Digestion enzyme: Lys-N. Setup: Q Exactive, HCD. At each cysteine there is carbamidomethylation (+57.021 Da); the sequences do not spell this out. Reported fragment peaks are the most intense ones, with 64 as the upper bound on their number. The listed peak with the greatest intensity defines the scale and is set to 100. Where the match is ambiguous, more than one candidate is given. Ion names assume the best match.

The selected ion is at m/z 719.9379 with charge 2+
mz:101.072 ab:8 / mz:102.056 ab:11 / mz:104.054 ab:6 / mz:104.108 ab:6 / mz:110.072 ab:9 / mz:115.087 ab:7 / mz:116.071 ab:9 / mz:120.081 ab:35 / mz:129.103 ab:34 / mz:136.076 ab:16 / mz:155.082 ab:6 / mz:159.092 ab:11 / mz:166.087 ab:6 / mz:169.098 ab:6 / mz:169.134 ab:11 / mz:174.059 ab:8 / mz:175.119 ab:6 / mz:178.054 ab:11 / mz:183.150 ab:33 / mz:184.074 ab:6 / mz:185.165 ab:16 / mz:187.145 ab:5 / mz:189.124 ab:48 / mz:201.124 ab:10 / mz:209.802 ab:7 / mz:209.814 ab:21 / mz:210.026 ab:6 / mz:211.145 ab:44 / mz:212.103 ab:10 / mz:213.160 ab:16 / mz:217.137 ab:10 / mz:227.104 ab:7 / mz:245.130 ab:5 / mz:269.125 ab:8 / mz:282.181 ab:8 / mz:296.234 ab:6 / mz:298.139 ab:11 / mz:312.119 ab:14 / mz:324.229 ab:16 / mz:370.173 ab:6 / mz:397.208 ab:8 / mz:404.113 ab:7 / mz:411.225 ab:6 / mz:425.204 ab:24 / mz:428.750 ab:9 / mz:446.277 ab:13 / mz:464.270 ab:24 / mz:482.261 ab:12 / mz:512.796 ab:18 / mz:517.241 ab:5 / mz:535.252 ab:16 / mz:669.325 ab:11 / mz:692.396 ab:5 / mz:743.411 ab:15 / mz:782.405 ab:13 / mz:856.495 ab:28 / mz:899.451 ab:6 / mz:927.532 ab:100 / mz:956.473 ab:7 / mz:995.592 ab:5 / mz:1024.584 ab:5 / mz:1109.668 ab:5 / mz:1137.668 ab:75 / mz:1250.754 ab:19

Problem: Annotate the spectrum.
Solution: 927.532 -> b9, 1137.668 -> b11, 189.124 -> y2, 211.145 -> internal LP, 120.081 -> immonium F, 183.150 -> internal LP-CO, 856.495 -> b8, 464.270 -> b9++, 1250.754 -> b12, 512.796 -> b10++, 185.165 -> internal IV-CO, 324.229 -> internal PLI, 213.160 -> internal IV, 743.411 -> b7, 446.277 -> b4, 482.261 -> internal PEALA, 298.139 -> internal PEA, 102.056 -> immonium E, 428.750 -> b8++, 282.181 -> internal LAP, 227.104 -> internal PE, 169.098 -> b2-NH3, 411.225 -> internal LPEA, 1024.584 -> b10, 1109.668 -> a11

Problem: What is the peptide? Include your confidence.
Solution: KGFLPEALAPLIVA (high, 99%)

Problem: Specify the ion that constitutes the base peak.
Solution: The ion b9 accounts for m/z 927.532: the first 9 residues (KGFLPEALA), charge 1+.

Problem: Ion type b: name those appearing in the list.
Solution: b4, b7, b8, b9, b10, b11 and b12.